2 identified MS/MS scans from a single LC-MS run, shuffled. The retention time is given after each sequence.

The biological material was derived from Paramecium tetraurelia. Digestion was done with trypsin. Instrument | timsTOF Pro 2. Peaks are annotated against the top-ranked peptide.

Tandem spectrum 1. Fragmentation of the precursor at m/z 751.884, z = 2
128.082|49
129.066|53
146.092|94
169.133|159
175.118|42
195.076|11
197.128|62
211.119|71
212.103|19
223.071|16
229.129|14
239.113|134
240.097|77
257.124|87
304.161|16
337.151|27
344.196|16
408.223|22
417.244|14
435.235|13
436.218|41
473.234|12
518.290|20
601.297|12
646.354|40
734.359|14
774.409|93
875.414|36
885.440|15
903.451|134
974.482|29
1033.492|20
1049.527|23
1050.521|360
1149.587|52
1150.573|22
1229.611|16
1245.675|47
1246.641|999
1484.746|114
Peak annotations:
175.118: y(1) +R
304.161: y(2) +E
417.244: y(3) +L
518.290: y(4) +T
646.354: y(5) +Q
774.409: y(6) +Q
903.451: y(7) +Q(deam)
1050.521: y(8) +F
1149.587: y(9) +V
1246.641: y(10) +P
257.124: b(2) +QQ
885.440: y(7)-H2O
1033.492: y(8)-NH3
1229.611: y(10)-NH3
239.113: b(2)-H2O
240.097: b(2)-NH3
337.151: b(3)-NH3
435.235: b(4)-H2O
436.218: b(4)-NH3
229.129: a(2)
169.133: int(PV-CO)
197.128: int(PV)
344.196: int(PVF)
601.297: int(PVFQ(deam)Q)
Shortlist:
1) QQPVFQ(deam)QQTLER - 98%
RT (min): 39.7

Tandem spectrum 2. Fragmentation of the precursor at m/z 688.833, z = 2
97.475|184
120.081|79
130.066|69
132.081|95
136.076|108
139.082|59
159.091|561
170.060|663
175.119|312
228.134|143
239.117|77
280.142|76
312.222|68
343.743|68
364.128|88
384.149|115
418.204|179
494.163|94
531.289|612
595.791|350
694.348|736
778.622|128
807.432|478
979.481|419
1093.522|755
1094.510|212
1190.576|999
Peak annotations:
175.119: y(1) +R
418.204: y(3) +QD
531.289: y(4) +L
694.348: y(5) +Y
807.432: y(6) +L
979.481: y(7) +D(cam)
1093.522: y(8) +N
1190.576: y(9) +P
595.791: y(9)^2
384.149: int(PND(cam))
136.076: Imm-Y
159.091: Imm-W
Shortlist:
1) WPND(cam)LYLQDR - 90%
RT (min): 55.4